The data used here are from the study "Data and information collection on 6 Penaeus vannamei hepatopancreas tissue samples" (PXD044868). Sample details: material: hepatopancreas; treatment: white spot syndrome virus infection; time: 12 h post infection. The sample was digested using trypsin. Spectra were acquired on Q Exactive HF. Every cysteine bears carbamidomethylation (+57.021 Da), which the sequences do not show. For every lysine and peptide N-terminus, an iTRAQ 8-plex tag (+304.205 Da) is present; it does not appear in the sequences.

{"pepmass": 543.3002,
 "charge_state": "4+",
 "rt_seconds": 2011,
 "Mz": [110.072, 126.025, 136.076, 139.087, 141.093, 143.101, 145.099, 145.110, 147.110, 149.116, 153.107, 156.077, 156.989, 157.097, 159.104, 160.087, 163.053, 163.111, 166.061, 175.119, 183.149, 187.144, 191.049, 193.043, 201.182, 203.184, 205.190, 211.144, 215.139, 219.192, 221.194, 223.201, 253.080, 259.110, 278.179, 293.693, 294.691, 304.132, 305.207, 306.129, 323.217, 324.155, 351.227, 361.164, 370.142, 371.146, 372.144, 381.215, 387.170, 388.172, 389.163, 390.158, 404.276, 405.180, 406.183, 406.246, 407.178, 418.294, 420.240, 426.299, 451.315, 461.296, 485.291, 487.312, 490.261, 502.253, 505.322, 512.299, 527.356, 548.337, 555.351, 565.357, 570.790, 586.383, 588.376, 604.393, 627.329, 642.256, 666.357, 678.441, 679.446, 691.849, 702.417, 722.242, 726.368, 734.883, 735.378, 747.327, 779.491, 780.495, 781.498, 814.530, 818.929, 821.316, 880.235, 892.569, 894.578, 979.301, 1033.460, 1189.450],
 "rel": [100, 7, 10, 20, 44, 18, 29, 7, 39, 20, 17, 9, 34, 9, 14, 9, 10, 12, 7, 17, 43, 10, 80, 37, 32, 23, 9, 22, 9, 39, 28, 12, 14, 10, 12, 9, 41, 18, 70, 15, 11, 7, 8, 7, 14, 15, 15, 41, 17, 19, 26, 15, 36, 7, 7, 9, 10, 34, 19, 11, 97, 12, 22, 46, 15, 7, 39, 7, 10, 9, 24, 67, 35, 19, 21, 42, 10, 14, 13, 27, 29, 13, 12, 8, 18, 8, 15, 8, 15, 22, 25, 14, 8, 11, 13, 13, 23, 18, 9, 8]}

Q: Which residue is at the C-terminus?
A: Lysine, K.

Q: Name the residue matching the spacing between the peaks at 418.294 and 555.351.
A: The difference is 137.057, which corresponds to histidine (H), residue mass 137.059.

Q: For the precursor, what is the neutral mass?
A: Neutral mass = 4 × (m/z − 1.00728) = 2169.172 Da.

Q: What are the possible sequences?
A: LHFHGEDLESLHK
Est. probability: 0.99
Alternatives: none found

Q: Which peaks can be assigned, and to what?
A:
Imm-H 110.072
b2 2+ 278.179
y2 2+ 294.691
y3 2+ 351.227
b1 418.294
b4 2+ 420.240
y1 451.315
y10 3+ 490.261
a2 527.356
b2 555.351
b7 2+ 570.790
y2 588.376
b8 2+ 627.329
y9 2+ 666.357
b9 2+ 691.849
b3 702.417
b10-H2O 2+ 726.368
y10 2+ 734.883
b10 2+ 735.378